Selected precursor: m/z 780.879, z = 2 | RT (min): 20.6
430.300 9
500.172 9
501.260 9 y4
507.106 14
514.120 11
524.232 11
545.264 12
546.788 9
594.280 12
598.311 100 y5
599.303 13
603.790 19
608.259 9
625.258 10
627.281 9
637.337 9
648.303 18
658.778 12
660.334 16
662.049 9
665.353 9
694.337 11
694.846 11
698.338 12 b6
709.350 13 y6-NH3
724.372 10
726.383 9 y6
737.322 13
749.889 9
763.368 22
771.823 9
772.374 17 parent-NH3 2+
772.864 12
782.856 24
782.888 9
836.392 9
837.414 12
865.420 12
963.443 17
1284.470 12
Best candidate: NQLQDVHQPPQEK (prob. 0.45)
Measured neutral mass: 1559.743 Da

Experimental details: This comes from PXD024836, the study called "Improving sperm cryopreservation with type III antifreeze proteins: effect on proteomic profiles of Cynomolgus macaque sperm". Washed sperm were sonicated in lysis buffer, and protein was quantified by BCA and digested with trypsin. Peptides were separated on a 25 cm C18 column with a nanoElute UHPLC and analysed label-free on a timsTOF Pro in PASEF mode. Sample conditions: organism: Macaca fascicularis; material: sperm. The digesting enzyme was trypsin. Instrument used: timsTOF Pro.